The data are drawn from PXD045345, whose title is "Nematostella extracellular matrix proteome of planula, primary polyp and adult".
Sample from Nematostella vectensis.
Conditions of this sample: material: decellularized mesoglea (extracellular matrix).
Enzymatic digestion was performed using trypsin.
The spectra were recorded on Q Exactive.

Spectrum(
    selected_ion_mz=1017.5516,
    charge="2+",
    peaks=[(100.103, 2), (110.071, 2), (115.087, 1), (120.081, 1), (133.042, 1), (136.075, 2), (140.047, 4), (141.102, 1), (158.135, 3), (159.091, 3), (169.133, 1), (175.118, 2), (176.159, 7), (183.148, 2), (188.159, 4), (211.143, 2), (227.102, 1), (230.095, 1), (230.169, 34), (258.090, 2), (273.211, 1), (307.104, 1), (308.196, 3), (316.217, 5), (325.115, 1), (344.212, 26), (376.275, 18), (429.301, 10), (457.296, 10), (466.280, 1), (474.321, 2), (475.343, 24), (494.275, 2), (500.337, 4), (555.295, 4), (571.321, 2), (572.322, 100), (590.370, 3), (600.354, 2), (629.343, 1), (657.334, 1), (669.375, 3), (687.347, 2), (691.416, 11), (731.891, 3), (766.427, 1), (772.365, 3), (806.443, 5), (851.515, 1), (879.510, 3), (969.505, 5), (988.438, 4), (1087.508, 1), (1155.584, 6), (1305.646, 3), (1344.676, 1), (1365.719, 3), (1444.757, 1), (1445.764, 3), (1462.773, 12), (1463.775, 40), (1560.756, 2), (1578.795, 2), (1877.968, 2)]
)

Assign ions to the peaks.
136.08 is imm(Y) | 159.09 is imm(W) | 183.15 is internal PI-CO | 211.14 is internal PI | 230.17 is tag ion | 308.20 is internal PPI | 316.22 is a1 | 344.21 is b1 | 376.28 is y1 | 429.30 is a2 | 457.30 is b2 | 475.34 is y2 | 494.28 is internal PPIW | 555.30 is b3-NH3 | 572.32 is b3 | 590.37 is y3 | 657.33 is internal PPIWY | 669.38 is b4 | 691.42 is y4 | 731.89 is y10(2+) | 766.43 is b5 | 772.37 is internal PPIWYD | 806.44 is y5 | 851.52 is a6 | 879.51 is b6 | 969.51 is y6 | 1155.58 is y7 | 1365.72 is y9 | 1462.77 is y10

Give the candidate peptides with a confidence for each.
(+229.16)-NIDPPIWYDTDVK(+229.16) 99%

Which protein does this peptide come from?
Protein HID1 (NEMVEDRAFT_v1g198576, A7RKV1), residues 677 to 689.

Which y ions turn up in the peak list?
y1, y2, y3, y4, y5, y6, y7, y9 and y10.